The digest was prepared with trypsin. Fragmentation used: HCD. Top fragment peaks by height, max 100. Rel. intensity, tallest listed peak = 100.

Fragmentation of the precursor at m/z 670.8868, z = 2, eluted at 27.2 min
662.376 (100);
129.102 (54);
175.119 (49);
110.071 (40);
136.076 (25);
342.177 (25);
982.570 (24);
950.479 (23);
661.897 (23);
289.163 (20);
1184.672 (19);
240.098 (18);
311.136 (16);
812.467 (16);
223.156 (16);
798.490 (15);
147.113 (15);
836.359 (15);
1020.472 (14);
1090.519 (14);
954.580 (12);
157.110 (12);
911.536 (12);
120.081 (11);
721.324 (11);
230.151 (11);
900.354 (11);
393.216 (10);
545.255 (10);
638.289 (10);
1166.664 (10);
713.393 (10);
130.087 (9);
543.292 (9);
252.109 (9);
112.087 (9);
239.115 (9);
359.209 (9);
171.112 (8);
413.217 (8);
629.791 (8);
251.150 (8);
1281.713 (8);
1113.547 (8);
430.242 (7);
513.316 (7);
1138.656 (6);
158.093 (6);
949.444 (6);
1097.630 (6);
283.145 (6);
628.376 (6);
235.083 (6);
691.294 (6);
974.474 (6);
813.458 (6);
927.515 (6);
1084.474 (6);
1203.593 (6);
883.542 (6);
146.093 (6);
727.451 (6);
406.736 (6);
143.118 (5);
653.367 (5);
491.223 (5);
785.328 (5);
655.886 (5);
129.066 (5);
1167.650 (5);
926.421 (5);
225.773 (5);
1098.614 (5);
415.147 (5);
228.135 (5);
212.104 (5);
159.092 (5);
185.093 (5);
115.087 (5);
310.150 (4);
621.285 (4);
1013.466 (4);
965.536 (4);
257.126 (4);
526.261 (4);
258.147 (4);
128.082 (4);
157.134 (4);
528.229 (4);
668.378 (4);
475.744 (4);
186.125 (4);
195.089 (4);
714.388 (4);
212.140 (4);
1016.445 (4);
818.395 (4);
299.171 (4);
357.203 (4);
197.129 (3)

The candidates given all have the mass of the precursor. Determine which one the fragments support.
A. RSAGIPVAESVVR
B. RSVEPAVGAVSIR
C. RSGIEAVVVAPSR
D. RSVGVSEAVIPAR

Answer: C
Matched b and y fragment ions: 4 for A, 4 for B, 17 for C and 4 for D.

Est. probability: 0.99
Fragment assignments:
| m/z | ion |
|---|---|
| 175.12 | y1 |
| 359.21 | y3 |
| 430.24 | y4 |
| 628.38 | y6 |
| 727.45 | y7 |
| 798.49 | y8 |
| 927.52 | y9 |
| 1097.63 | y11 |
| 1184.67 | y12 |
| 543.29 | b5 |
| 713.39 | b7 |
| 357.20 | b7(2+) |
| 812.47 | b8 |
| 406.74 | b8(2+) |
| 911.54 | b9 |
| 982.57 | b10 |
| 1166.66 | b12 |
| 157.11 | y1-H2O |
| 158.09 | y1-NH3 |
| 342.18 | y3-NH3 |
| 413.22 | y4-NH3 |
| 1167.65 | y12-NH3 |
| 526.26 | b5-NH3 |
| 965.54 | b10-NH3 |
| 883.54 | a9 |
| 954.58 | a10 |
| 1138.66 | a12 |
| 662.38 | precursor-NH3(2+) |
| 258.15 | internal SGI |
| 112.09 | Imm-R-NH3 |
Likely also present: QQALDM[+15.9949]FSDNR/2 at m/z 670.80, with b2 257.13, y2 289.16, y4 491.22, y5 638.29, y6 785.33, y7 900.35, y9 1084.47